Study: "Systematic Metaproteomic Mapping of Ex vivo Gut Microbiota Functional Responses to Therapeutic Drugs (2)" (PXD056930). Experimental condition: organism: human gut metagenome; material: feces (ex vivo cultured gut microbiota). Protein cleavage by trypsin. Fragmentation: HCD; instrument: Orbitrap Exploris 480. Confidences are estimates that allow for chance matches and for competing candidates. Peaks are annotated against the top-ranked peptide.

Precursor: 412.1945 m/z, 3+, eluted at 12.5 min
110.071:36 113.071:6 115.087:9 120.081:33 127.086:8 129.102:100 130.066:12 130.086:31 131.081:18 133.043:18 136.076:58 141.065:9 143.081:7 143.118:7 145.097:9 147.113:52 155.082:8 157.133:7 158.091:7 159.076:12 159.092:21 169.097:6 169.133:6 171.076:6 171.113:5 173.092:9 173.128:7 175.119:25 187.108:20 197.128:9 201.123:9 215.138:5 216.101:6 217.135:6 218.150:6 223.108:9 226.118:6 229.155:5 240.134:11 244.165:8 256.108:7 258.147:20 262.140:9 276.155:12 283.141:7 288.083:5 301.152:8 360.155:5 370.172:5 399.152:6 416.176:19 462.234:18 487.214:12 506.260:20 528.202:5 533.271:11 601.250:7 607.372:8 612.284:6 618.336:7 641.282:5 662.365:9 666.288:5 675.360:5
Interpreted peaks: 129.102 = y1-H2O | 147.113 = y1 | 130.086 = y1-NH3 | 159.092 = immonium W | 258.147 = y2-H2O | 416.176 = b4 | 462.234 = y3 | 276.155 = y2 | 130.066 = y2-NH3(2+) | 487.214 = b5 | 533.271 = y4 | 223.108 = y3-NH3(2+) | 301.152 = b3 | 283.141 = b3-H2O | 169.097 = b2-NH3 | 399.152 = b4-NH3 | 288.083 = internal GDD
Top candidate: KGDDANTAWEK
Confidence: firm, 99%
Modified residues: none; Theoretical neutral mass: 1233.5626 Da; Precursor mass error: -0.7 ppm; Intensity explained: 41%; Backbone bonds with an ion: 7 of 10